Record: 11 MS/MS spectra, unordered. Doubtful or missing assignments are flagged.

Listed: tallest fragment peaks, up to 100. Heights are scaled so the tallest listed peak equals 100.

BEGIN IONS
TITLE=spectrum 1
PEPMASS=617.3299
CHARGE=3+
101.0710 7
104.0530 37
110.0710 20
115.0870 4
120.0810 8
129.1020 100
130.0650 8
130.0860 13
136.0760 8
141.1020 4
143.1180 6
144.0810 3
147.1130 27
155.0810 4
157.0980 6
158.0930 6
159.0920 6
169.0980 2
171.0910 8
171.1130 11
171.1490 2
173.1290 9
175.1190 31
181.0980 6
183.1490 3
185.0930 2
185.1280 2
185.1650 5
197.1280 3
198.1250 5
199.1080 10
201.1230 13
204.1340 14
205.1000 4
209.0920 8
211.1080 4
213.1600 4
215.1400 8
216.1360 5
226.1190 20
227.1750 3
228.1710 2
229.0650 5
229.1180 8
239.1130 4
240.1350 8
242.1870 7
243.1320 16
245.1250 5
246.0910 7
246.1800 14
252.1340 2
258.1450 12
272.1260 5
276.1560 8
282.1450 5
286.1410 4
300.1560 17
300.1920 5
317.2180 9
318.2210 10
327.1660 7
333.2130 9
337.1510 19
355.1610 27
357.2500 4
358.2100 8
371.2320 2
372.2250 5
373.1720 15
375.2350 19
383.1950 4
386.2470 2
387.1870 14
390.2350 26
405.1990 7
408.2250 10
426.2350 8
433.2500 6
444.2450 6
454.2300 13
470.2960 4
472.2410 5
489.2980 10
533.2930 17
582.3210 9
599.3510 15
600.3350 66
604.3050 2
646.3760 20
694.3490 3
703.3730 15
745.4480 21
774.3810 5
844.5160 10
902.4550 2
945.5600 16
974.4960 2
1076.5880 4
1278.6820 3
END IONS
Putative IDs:
  MNKPTTTMTVVLKEEK - 99%
Peak identities:
y1 147.1130
y2 276.1560
y3 405.1990
y4 533.2930
y5 646.3760
y6 745.4480
y7 844.5160
y8 945.5600
b2 246.0910
b7 774.3810
y1-H2O 129.1020
y1-NH3 130.0860
y2-H2O 258.1450
y3-H2O 387.1870
b2-NH3 229.0650
int(PTT-H2O) 282.1450
int(PTT) 300.1560
int(TVV) 300.1920
int(LKE) 371.2320
int(VLKE) 470.2960
imm(M) 104.0530

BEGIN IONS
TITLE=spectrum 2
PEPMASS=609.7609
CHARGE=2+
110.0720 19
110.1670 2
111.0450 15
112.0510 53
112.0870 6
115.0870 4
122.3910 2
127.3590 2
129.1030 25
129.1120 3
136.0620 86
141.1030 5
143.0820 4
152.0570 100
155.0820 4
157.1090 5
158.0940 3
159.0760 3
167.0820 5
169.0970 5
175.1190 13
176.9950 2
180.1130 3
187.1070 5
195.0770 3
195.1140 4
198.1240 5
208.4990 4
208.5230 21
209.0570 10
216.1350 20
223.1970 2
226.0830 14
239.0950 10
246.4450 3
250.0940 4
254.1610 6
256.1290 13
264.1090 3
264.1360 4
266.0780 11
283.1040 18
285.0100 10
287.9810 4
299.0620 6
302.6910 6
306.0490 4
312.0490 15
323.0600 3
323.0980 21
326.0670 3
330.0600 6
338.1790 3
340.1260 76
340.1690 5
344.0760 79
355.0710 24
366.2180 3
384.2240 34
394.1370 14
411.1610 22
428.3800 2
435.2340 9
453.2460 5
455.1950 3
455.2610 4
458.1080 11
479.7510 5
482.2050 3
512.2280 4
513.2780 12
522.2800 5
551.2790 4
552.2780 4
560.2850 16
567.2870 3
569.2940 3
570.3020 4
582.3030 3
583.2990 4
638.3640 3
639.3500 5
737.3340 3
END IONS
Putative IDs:
  [-17.0265]-QNGGAAPASKS[+79.9663]PA - 98%
Peak identities:
y2 187.1070
b2 226.0830
b3 283.1040
b4 340.1260
b5 411.1610
b6 482.2050
b9 737.3340
y2-H2O 169.0970
y3-H3PO4 256.1290
y4-H3PO4 384.2240
y7-H3PO4 639.3500
b2-NH3 209.0570
b3-NH3 266.0780
b4-NH3 323.0980
b5-NH3 394.1370

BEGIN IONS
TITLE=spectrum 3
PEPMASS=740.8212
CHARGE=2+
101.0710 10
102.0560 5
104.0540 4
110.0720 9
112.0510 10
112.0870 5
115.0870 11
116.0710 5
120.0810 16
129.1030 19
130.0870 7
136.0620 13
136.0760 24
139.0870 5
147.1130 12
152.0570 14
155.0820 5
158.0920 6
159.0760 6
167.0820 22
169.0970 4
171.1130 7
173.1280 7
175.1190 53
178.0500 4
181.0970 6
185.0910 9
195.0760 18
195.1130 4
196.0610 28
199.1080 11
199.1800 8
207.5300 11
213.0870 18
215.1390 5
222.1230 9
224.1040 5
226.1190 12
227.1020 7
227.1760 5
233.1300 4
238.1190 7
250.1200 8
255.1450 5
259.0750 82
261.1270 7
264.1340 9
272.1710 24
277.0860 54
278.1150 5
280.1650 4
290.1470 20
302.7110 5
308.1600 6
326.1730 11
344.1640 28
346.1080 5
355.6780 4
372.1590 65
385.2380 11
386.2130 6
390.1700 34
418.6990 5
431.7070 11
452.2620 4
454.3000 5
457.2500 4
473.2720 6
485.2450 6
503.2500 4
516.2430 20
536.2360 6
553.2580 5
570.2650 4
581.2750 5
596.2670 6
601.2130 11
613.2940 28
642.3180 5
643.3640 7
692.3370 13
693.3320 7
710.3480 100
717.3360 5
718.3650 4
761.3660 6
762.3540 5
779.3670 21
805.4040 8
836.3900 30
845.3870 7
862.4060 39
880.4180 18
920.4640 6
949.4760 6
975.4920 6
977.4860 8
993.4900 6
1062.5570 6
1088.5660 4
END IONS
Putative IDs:
  EM[+15.9949]LLTS[+79.9663]PPPEDR - 95%
Peak identities:
y1 175.1190
y2 290.1470
y4 516.2430
y5 613.2940
y6 710.3480
y6++ 355.6780
b2 277.0860
b3 390.1700
b4 503.2500
y1-NH3 158.0920
y5-NH3 596.2670
y6-H2O 692.3370
y7-H3PO4 779.3670
y8-H3PO4 880.4180
b2-CH4SO 213.0870
b2-H2O 259.0750
b3-CH4SO 326.1730
b3-H2O 372.1590
b4-H2O 485.2450
a1 102.0560
int(PP) 195.1130
int(PE-CO) 199.1080
int(LL-CO) 199.1800
int(LT) 215.1390
int(PE) 227.1020
int(LL) 227.1760
int(M[+15.9949]L-CO) 233.1300
int(M[+15.9949]L) 261.1270
int(PPPED) 536.2360
imm(M) 104.0540
imm(R-NH3) 112.0870

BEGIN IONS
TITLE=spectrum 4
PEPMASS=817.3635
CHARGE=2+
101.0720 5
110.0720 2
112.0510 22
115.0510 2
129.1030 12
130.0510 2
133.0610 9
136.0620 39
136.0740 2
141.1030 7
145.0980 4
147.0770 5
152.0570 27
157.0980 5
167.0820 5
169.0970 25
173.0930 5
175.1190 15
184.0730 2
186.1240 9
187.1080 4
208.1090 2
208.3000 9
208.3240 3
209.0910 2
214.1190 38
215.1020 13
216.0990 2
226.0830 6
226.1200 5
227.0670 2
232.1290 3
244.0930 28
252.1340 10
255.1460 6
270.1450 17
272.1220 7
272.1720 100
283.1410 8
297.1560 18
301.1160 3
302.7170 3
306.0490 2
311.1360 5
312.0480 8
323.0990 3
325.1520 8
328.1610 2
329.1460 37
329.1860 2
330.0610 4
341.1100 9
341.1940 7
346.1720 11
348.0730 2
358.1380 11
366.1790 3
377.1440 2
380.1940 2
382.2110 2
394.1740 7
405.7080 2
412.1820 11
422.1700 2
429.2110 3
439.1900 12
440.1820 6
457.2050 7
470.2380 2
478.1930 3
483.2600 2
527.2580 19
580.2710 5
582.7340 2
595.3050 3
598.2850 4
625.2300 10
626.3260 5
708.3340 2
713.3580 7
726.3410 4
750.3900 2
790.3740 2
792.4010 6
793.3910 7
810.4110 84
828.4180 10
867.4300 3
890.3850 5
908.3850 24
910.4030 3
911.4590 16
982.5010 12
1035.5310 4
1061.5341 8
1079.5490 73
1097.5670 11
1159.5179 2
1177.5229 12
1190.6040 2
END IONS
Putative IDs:
  GGVDQPATPSVGES[+79.9663]PR - 99%
Peak identities:
y1 175.1190
y2 272.1720
y5 625.2300
y8 908.3850
y11 1177.5229
b2 115.0510
b3 214.1190
b4 329.1460
b5 457.2050
b8 726.3410
y2-NH3 255.1460
y3-H3PO4 341.1940
y4-H3PO4 470.2380
y5-H3PO4 527.2580
y6-H3PO4 626.3260
y7-H3PO4 713.3580
y8-H3PO4 810.4110
y8-H2O 890.3850
y8-H3PO4++ 405.7080
y9-H3PO4 911.4590
y10-H3PO4 982.5010
y11-H3PO4 1079.5490
y11-H2O 1159.5179
b4-H2O 311.1360
b5-H2O 439.1900
b5-NH3 440.1820
b8-H2O 708.3340
a3 186.1240
a5 429.2110
int(GV-CO) 129.1030
int(PA-CO) 141.1030
int(AT-CO) 145.0980
int(GV) 157.0980
int(PA) 169.0970
int(AT) 173.0930
int(SV) 187.1080
int(VD) 215.1020
int(DQ-CO) 216.0990
int(QP) 226.1200
int(DQ) 244.0930
int(PAT-H2O) 252.1340
int(PAT) 270.1450
int(GVD) 272.1220
int(QPA) 297.1560
int(DQPA) 412.1820
imm(Q) 101.0720

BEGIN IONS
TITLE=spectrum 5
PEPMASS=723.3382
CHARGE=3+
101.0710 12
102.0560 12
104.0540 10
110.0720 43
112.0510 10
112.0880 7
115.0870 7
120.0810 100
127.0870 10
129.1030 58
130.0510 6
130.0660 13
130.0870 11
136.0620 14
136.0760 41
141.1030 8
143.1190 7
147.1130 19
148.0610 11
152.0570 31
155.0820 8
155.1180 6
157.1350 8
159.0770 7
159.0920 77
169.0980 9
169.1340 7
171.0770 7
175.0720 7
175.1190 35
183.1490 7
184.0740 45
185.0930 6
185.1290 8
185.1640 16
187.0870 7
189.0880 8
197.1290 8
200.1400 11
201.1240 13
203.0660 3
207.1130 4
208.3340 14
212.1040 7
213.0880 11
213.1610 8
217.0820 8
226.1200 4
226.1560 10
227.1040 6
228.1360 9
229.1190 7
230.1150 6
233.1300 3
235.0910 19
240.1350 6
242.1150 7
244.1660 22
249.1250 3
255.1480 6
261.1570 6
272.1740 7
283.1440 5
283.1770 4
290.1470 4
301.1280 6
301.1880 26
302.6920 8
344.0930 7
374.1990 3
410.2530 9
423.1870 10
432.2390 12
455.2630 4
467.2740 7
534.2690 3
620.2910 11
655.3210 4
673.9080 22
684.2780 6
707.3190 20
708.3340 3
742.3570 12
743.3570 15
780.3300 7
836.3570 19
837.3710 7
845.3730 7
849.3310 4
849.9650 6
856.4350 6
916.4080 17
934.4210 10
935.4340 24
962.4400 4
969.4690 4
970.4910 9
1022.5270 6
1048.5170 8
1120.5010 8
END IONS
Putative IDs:
  RAS[+79.9663]LGPNSAWLVESGMMGPK - 90%
  RASLGPNS[+79.9663]AWLVESGMMGPK - 5%
Too few site-determining ions to place the modification firmly.
Peak identities for the first candidate:
y1 147.1130
y2 244.1660
y3 301.1880
y6 620.2910
y7 707.3190
y9 935.4340
y10 1048.5170
b9 934.4210
b10 1120.5010
y1-H2O 129.1030
y1-NH3 130.0870
y2-H2O 226.1560
y3-H2O 283.1770
b4-H3PO4 410.2530
b5-H3PO4 467.2740
b8-H2O 845.3730
b8-H2O++ 423.1870
b9-H2O 916.4080
b10-H3PO4 1022.5270
imm(E) 102.0560
imm(M) 104.0540
imm(R-NH3) 112.0880
imm(W) 159.0920

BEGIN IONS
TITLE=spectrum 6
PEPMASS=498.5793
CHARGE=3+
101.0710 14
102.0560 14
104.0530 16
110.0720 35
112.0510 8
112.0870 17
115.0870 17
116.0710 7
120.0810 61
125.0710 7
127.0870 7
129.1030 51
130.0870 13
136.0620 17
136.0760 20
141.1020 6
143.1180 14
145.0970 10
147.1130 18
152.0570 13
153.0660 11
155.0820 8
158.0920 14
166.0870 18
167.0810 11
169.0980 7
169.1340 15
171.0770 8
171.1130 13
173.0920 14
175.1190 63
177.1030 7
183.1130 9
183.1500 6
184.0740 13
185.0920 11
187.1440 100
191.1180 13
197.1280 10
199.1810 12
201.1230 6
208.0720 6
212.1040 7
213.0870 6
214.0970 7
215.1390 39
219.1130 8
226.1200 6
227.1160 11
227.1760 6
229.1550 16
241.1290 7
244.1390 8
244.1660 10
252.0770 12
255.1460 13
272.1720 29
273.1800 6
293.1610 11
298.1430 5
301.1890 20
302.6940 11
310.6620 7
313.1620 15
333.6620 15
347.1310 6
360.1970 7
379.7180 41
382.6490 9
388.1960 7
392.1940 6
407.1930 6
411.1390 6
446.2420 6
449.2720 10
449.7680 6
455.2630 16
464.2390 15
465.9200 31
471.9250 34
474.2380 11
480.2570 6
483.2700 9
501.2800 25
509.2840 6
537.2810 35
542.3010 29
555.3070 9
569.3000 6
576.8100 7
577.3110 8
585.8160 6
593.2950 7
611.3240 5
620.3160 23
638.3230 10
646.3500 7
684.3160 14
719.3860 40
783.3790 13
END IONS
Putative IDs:
  SRS[+79.9663]PVETRPTAGR - 98%
Peak identities:
y1 175.1190
y5 501.2800
y7++ 379.7180
y10++ 542.3010
b2 244.1390
b3 411.1390
y1-NH3 158.0920
y5-H2O 483.2700
y11-H3PO4++ 576.8100
b2-NH3 227.1160
b3-H3PO4 313.1620
b5-H3PO4 509.2840
b5-H3PO4++ 255.1460
b6-H3PO4 638.3230
b12-H3PO4++ 611.3240
parent-H3PO4+++ 465.9200
imm(E) 102.0560
imm(R-NH3) 112.0870
y11-H3PO4++ isotope 577.3110

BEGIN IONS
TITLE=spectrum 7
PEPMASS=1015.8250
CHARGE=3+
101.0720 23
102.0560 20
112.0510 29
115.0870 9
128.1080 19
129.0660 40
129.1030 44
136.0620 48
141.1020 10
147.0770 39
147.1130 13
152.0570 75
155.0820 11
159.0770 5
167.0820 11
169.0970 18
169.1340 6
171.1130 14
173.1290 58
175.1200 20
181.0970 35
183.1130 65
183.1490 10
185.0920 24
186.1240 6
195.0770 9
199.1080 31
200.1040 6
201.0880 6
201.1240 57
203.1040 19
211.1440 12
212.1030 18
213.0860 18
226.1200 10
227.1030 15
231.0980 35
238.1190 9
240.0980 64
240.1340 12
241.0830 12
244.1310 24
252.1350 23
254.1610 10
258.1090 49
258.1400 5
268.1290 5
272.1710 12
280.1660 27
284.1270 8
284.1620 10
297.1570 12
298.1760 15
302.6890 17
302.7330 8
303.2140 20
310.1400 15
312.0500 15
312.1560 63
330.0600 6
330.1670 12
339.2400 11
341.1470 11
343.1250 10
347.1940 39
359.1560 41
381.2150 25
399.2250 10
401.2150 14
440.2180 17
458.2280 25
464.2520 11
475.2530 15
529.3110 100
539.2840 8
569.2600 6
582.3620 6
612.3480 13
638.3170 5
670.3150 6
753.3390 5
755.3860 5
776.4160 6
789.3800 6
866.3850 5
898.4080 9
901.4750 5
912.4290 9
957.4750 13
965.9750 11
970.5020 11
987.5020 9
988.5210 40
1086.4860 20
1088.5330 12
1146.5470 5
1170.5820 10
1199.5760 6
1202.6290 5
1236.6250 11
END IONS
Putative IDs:
  VTEQPTVTTGPETTTTTTLSTSTT[+79.9663]PERK - 90%
Peak identities:
y1 147.1130
y2 303.2140
y4 529.3110
y7 898.4080
y9 1086.4860
y10 1199.5760
b2 201.1240
b3 330.1670
b4 458.2280
b7 755.3860
y1-H2O 129.1030
y5-H3PO4 612.3480
y8-H3PO4 901.4750
y9-H3PO4 988.5210
y11-H3PO4 1202.6290
b2-H2O 183.1130
b3-H2O 312.1560
b4-H2O 440.2180
b6-H2O 638.3170
a2 173.1290
int(PTV-H2O) 280.1660
int(GPE) 284.1270
int(PTV) 298.1760
int(TEQ-H2O) 341.1470
int(TEQ) 359.1560
int(PTVT) 399.2250
imm(Q) 101.0720
imm(E) 102.0560

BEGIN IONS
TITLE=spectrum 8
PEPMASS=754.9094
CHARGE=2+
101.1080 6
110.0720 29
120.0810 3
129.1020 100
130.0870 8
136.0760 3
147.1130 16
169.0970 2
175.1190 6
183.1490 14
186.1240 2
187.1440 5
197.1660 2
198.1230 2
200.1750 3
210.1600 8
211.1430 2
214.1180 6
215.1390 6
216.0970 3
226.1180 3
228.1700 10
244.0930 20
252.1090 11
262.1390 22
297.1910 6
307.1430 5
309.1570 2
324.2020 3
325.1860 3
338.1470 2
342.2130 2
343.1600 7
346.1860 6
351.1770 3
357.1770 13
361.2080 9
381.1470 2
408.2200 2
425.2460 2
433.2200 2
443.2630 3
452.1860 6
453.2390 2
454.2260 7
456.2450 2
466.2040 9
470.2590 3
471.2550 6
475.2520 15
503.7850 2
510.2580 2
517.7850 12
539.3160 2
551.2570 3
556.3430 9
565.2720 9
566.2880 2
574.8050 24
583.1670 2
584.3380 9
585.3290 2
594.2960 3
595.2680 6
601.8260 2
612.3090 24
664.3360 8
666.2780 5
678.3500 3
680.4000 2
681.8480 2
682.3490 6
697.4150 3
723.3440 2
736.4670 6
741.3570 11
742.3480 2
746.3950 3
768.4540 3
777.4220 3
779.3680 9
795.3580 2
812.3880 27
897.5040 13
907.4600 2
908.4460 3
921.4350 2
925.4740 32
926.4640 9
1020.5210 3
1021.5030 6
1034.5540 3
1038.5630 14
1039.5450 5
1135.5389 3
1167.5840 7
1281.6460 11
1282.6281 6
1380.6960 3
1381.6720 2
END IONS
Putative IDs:
  KVNEILAEHNVDK - 99%
Peak identities:
y1 147.1130
y2 262.1390
y3 361.2080
y4 475.2520
y5 612.3090
y6 741.3570
y7 812.3880
y8 925.4740
y9 1038.5630
y10 1167.5840
y11 1281.6460
y12 1380.6960
b2 228.1700
b3 342.2130
b4 471.2550
b5 584.3380
b6 697.4150
b7 768.4540
b8 897.5040
b9 1034.5540
b9++ 517.7850
b10++ 574.8050
b12++ 681.8480
y1-H2O 129.1020
y1-NH3 130.0870
y5-H2O 594.2960
y6-H2O 723.3440
y7-NH3 795.3580
y8-H2O 907.4600
y8-NH3 908.4460
y12-NH3++ 682.3490
b2-H2O 210.1600
b2-NH3 211.1430
b3-H2O 324.2020
b3-NH3 325.1860
b4-H2O 453.2390
b4-NH3 454.2260
b6-NH3 680.4000
b10-NH3++ 566.2880
a1 101.1080
a2 200.1750
a4 443.2630
a5 556.3430
parent-NH3++ 746.3950
int(VN-CO) 186.1240
int(VN) 214.1180
int(NE-CO) 216.0970
int(NE) 244.0930
int(HN) 252.1090
int(AEH) 338.1470
int(VNE) 343.1600
int(HNV) 351.1770
int(NEI) 357.1770
int(AEHN) 452.1860
int(VNEI) 456.2450
int(HNVD) 466.2040
int(NEIL) 470.2590
imm(H) 110.0720

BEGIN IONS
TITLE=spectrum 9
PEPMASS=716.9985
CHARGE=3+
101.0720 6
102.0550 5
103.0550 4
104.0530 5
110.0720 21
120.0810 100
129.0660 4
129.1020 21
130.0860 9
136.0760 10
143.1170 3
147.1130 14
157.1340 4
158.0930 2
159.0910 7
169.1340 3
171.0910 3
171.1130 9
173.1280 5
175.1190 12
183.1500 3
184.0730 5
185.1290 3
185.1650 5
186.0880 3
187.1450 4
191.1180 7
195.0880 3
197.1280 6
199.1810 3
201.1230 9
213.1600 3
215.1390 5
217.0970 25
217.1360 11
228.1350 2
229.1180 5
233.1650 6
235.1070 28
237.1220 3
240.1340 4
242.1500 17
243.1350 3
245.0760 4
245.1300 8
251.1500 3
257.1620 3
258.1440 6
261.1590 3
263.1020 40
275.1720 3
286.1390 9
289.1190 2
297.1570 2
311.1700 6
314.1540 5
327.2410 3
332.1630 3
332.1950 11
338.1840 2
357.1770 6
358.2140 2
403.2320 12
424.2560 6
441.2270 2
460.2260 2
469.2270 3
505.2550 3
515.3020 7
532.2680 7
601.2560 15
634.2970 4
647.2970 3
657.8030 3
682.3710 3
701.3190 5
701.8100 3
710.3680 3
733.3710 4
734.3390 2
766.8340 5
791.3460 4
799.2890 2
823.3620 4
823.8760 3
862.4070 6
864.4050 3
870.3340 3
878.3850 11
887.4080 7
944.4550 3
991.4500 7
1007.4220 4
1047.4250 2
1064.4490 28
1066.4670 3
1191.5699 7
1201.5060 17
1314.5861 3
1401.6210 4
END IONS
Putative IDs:
  FDLGALMSLHGESGSDEAGQK - 99%
Peak identities:
y1 147.1130
y2 275.1720
y3 332.1950
y4 403.2320
y5 532.2680
y6 647.2970
y7 734.3390
y8 791.3460
y9 878.3850
y10 1007.4220
y11 1064.4490
y12 1201.5060
y12++ 601.2560
y13 1314.5861
y13++ 657.8030
y14 1401.6210
y14++ 701.3190
y15++ 766.8340
y16++ 823.3620
y18++ 887.4080
b2 263.1020
y1-H2O 129.1020
y1-NH3 130.0860
y2-H2O 257.1620
y2-NH3 258.1440
y11-NH3 1047.4250
a2 235.1070
int(GA) 129.0660
int(LG-CO) 143.1170
int(AL-CO) 157.1340
int(GQ-CO) 158.0930
int(LG) 171.1130
int(SL-CO) 173.1280
int(AL) 185.1290
int(GQ) 186.0880
int(HG) 195.0880
int(SL) 201.1230
int(LM-CO) 217.1360
int(DL) 229.1180
int(LGA) 242.1500
int(DE) 245.0760
int(LM) 245.1300
int(LH) 251.1500
int(DLG) 286.1390
int(LMS-H2O) 314.1540
int(LMS) 332.1630
int(SLH) 338.1840
int(DLGA) 357.1770
imm(Q) 101.0720
imm(E) 102.0550
imm(M) 104.0530
imm(H) 110.0720
imm(F) 120.0810

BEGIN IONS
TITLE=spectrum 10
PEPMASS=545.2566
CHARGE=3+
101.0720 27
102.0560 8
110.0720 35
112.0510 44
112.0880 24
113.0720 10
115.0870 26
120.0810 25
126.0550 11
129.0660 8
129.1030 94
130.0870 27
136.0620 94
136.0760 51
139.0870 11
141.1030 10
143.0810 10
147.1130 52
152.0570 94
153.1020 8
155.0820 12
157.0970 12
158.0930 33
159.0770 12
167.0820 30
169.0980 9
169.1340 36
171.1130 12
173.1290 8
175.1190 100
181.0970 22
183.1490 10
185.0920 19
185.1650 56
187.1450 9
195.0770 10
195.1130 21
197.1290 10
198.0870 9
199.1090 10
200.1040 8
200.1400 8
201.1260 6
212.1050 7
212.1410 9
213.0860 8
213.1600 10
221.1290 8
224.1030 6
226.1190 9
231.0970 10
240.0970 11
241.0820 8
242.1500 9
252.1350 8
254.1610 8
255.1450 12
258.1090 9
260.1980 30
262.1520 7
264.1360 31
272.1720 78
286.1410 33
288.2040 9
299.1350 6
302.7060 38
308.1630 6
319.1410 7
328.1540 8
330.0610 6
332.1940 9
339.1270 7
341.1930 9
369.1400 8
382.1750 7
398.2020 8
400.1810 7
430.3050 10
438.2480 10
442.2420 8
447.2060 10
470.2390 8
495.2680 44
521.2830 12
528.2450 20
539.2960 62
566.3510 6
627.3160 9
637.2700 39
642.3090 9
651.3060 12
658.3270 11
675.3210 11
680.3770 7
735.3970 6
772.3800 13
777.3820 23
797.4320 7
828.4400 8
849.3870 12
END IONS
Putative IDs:
  AAQEQVSSPVPTS[+79.9663]PR - 95%
Peak identities:
y1 175.1190
y2 272.1720
y5 637.2700
y5++ 319.1410
b2 143.0810
b4 400.1810
b5 528.2450
b6 627.3160
y1-NH3 158.0930
y2-H2O 254.1610
y2-NH3 255.1450
y3-H3PO4 341.1930
y4-H3PO4 442.2420
y5-H3PO4 539.2960
b4-H2O 382.1750
a2 115.0870
imm(Q) 101.0720
imm(E) 102.0560
imm(R-NH3) 112.0880

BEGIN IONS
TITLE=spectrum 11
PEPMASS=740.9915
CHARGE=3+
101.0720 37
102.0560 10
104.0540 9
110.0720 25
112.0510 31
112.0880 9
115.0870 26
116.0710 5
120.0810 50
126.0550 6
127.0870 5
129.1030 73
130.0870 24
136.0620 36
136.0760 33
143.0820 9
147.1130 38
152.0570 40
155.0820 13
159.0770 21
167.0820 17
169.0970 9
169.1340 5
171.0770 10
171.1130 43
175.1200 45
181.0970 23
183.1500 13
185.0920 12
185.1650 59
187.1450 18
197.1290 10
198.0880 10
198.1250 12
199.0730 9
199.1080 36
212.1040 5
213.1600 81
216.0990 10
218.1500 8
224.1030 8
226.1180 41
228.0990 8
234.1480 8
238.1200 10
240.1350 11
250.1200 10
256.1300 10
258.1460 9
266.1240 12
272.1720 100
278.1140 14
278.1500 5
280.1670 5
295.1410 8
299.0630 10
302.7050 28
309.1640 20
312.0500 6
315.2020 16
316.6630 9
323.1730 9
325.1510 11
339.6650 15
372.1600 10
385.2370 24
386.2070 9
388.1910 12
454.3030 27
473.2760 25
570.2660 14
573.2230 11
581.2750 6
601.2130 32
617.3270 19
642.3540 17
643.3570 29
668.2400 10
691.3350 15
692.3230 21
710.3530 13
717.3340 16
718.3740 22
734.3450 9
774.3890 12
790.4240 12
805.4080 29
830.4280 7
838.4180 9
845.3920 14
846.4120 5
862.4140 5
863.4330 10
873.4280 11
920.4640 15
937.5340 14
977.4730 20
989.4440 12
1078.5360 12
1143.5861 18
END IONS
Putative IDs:
  S[+79.9663]RENTFQSGPTMSTGSPTQK - 75%
  SRENT[+79.9663]FQSGPTMSTGSPTQK - 15%
Too few site-determining ions to place the modification firmly.
Peak identities for the first candidate:
y1 147.1130
y4 473.2760
y6 617.3270
y6++ 309.1640
y7 718.3740
y8 805.4080
b5 668.2400
y1-H2O 129.1030
y1-NH3 130.0870
y2-NH3 258.1460
b5-H3PO4 570.2660
b6-H3PO4 717.3340
b7-H3PO4 845.3920
b9-H3PO4 989.4440
imm(Q) 101.0720
imm(E) 102.0560
imm(M) 104.0540
imm(R-NH3) 112.0880
imm(F) 120.0810

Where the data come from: The sample material stems from Neurospora crassa. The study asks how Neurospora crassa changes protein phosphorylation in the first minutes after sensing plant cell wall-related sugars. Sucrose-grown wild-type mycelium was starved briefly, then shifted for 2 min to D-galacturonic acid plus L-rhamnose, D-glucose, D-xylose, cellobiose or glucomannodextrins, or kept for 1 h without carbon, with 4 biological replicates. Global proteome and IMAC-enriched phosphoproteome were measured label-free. Protease for the digest: trypsin. Instrument | Q Exactive.